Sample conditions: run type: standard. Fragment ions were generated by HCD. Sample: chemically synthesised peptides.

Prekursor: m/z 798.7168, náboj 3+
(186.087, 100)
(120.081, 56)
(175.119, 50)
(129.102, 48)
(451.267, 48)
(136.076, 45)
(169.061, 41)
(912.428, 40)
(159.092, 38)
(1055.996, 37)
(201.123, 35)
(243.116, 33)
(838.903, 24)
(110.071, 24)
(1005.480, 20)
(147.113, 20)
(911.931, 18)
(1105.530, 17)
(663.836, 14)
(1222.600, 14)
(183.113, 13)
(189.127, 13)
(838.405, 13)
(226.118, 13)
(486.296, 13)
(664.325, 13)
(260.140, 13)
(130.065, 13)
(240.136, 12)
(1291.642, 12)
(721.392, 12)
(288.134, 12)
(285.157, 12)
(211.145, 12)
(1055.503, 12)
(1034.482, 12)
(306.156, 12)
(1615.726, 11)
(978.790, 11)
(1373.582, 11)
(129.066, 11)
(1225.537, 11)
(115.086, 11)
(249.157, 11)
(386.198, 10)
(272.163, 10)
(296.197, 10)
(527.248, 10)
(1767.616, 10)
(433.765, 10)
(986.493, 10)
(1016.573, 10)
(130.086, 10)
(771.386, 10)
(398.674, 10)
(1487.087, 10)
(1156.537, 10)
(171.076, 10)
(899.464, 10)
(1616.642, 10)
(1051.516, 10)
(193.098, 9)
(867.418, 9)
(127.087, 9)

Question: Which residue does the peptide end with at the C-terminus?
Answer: R (arginine).

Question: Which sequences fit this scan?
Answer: GQVTWFGYESPRSFWDYIR
Certainty: confident

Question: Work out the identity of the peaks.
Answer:
186.09	b2
120.08	immonium F
175.12	y1
451.27	y3
136.08	immonium Y
169.06	b2-NH3
912.43	y14 2+ isotope
159.09	immonium W
838.90	y13 2+ isotope
911.93	y14 2+
663.84	y10 2+
1222.60	y9-NH3
838.41	y13 2+
285.16	b3
1055.50	y16 2+
386.20	b4
986.49	y7

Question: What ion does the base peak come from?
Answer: The ion b2 accounts for m/z 186.087: the first 2 residues (GQ), charge 1+.